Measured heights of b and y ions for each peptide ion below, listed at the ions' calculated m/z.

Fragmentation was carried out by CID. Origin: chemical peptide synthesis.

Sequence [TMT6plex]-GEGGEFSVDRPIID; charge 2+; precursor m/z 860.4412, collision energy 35
793.922=100.0[b13++] 1107.516=92.0[b9] 613.367=63.0[y5] 632.312=44.0[b10++] 737.380=41.0[b12++]
659.320=26.0[b5] 1061.563=20.0[y9] 1304.648=17.0[y12] 806.388=14.0[b6] 827.462=13.0[y7]
416.234=12.0[b2] 595.806=11.0[y10++] 893.420=11.0[b7] 992.489=10.0[b8] 1247.627=8.0[y11]
728.394=7.0[y6] 914.494=7.0[y8] 1263.617=7.0[b10] 530.277=5.0[b4] 457.266=4.0[y4]
473.256=4.0[b3] 680.838=4.0[b11++] 1190.605=3.0[y10] 287.192=2.0[b1] 1433.691=2.0[y13]
531.285=1.0[y9++] 624.317=1.0[y11++] 1473.754=1.0[b12]

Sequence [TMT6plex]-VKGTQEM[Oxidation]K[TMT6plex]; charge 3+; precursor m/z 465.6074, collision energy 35
652.354=100.0[y3] 523.311=87.9[y2] 376.276=84.9[y1] 457.334=66.7[b2] 615.403=51.5[b4]
372.234=48.5[b5++] 390.710=48.5[y4++] 436.756=30.3[b6++] 510.273=27.3[b7++] 326.681=24.2[y3++]
743.461=24.2[b5] 308.205=18.2[b4++] 441.234=18.2[y5++] 262.159=15.1[y2++] 514.355=12.1[b3]
780.412=9.1[y4] 257.681=6.1[b3++] 229.170=3.0[b2++] 469.744=3.0[y6++] 533.792=3.0[y7++]
872.504=3.0[b6]

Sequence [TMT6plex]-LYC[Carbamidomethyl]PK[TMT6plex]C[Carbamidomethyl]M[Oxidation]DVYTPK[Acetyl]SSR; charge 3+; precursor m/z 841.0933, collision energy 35
771.880=100.0[b8++] 979.521=83.0[y8] 1090.013=31.0[y15++] 616.341=22.0[y5] 928.466=20.0[y13++]
953.469=19.0[b11++] 880.452=18.0[y7] 666.348=15.0[b3] 902.945=15.0[b10++] 343.254=13.0[b1]
506.318=13.0[b2] 560.833=13.0[b5++] 717.389=12.0[y6] 1008.481=12.0[y14++] 1094.548=9.0[y9]
640.848=8.0[b6++] 714.366=7.0[b7++] 1087.048=6.0[b13++] 1174.080=6.0[b15++] 763.401=5.0[b4]
547.777=3.0[y9++] 701.310=3.0[y11++] 1120.659=3.0[b5] 349.183=2.0[y3] 359.198=2.0[y6++]
519.289=2.0[y4] 1001.996=2.0[b12++] 1130.564=2.0[b14++] 1241.583=2.0[y10] 262.151=1.0[y2]
879.939=1.0[y12++] 1280.690=1.0[b6] 1401.614=1.0[y11]

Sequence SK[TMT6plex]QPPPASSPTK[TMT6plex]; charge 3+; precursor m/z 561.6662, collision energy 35
573.356=100.0[b3] 574.376=81.8[y3] 555.311=72.7[b9++] 507.295=45.5[y8++] 468.279=36.4[b7++]
458.769=27.3[y7++] 511.795=27.3[b8++] 661.408=27.3[y4] 287.692=18.2[y3++] 376.276=18.2[y1]
748.440=18.2[y5] 916.530=18.2[y7] 384.234=9.1[b5++] 445.297=9.1[b2]

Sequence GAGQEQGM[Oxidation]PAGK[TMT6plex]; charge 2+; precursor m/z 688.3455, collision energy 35
601.387=100.0[y4] 775.304=24.0[b8] 805.444=22.0[y6] 433.297=18.0[y2] 933.503=12.0[y7]
624.316=9.0[y10++] 943.394=8.0[b10] 748.422=6.0[y5] 376.276=5.0[y1] 571.247=5.0[b6]
1062.545=5.0[y8] 443.188=4.0[b5] 531.776=3.0[y8++] 1000.415=3.0[b11] 314.146=2.0[b4]
504.334=2.0[y3] 595.805=2.0[y9++] 628.269=2.0[b7] 659.835=2.0[y11++] 872.357=1.0[b9]

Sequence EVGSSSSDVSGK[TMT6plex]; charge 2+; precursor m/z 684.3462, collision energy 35
520.329=100.0[y3] 433.297=41.0[y2] 570.291=23.0[y10++] 619.398=21.0[y4] 821.457=18.0[y6]
908.489=16.0[y7] 734.425=14.0[y5] 848.363=13.0[b9] 541.780=9.0[y9++] 995.521=9.0[y8]
749.295=8.0[b8] 1139.574=8.0[y10] 376.276=7.0[y1] 547.236=7.0[b6] 935.395=6.0[b10]
373.172=4.0[b4] 992.417=4.0[b11] 454.748=3.0[y7++] 634.268=3.0[b7] 411.232=2.0[y6++]
460.204=2.0[b5] 229.118=1.0[b2] 286.140=1.0[b3] 1082.553=1.0[y9] 1238.643=1.0[y11]

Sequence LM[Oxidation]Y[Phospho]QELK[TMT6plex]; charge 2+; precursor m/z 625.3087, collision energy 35
376.276=100.0[y1] 989.491=58.0[y5] 489.360=54.0[y2] 874.342=32.0[b6] 746.461=30.0[y4]
618.402=25.0[y3] 568.767=21.0[y6++] 761.258=21.0[b5] 504.156=16.0[b3] 261.127=10.0[b2]
495.249=4.0[y5++] 632.215=3.0[b4] 373.734=2.0[y4++] 1136.526=1.0[y6]

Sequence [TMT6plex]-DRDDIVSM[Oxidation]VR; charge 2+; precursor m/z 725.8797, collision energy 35
553.785=100.0[y9++] 616.325=85.0[b3] 731.352=65.0[b4] 835.434=62.5[y7] 720.407=27.5[y6]
501.298=25.0[b2] 345.197=22.5[b1] 950.461=17.5[y8] 638.824=15.0[b9++] 1276.641=15.0[b9]
1106.562=12.5[y9] 607.323=10.0[y5] 508.255=7.5[y4] 943.505=7.5[b6] 421.223=5.0[y3]
589.290=5.0[b8++] 844.436=5.0[b5] 274.187=2.5[y2]

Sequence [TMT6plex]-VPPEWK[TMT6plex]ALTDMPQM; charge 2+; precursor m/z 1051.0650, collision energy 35
798.464=100.0[b10++] 886.949=59.0[y13++] 863.984=41.0[b11++] 1772.891=36.0[y13] 633.884=19.0[b7++]
329.239=14.0[b1] 976.539=14.0[b13++] 375.170=10.0[y3] 1595.920=10.0[b10] 1726.960=10.0[b11]
506.210=7.0[y4] 690.426=7.0[b8++] 740.950=6.0[b9++] 838.466=6.0[b5] 652.387=5.0[b4]
912.510=5.0[b12++] 1449.743=5.0[y10] 789.896=4.0[y11++] 1195.724=4.0[b6] 1266.761=4.0[b7]
1379.845=4.0[b8] 1263.664=2.0[y9] 1675.839=2.0[y12] 725.375=1.0[y10++] 1480.893=1.0[b9]
1578.786=1.0[y11]

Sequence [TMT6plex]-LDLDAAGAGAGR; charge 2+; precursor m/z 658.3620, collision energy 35
630.332=100.0[y8] 686.392=86.0[b4] 458.281=54.0[b2] 858.443=46.0[y10] 973.470=20.0[y11]
343.254=13.0[b1] 745.359=10.0[y9] 828.466=10.0[b6] 956.525=10.0[b8] 757.429=9.0[b5]
571.365=7.0[b3] 885.488=7.0[b7] 488.258=6.0[y6] 1141.605=6.0[b11] 559.295=5.0[y7]
1084.584=5.0[b10] 315.670=4.0[y8++] 360.199=4.0[y4] 1013.547=4.0[b9] 431.236=2.0[y5]

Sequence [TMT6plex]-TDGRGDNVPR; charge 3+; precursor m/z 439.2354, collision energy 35
446.245=100.0[b2] 485.283=61.0[y4] 416.212=46.0[b6++] 272.172=18.0[y2] 522.767=17.0[b8++]
571.294=17.0[b9++] 657.331=17.0[y6] 473.233=15.0[b7++] 407.220=14.0[y7++] 175.119=12.0[y1]
600.310=9.0[y5] 331.218=8.0[b1] 330.187=7.0[b4++] 371.240=7.0[y3] 503.266=5.0[b3]
186.124=3.0[y3++] 300.659=3.0[y5++] 329.169=3.0[y6++] 358.698=3.0[b5++] 493.244=3.0[y9++]
243.145=2.0[y4++] 659.367=2.0[b4] 136.589=1.0[y2++]

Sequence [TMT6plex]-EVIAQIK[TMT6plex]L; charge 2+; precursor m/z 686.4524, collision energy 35
620.905=100.0[b7++] 914.624=50.0[y6] 1013.692=45.0[y7] 458.281=40.0[b2] 359.213=39.0[b1]
801.540=39.0[y5] 770.461=33.0[b5] 602.444=29.0[y3] 571.365=26.0[b3] 489.360=25.0[y2]
642.402=23.0[b4] 730.502=17.0[y4] 883.545=15.0[b6] 507.350=3.0[y7++]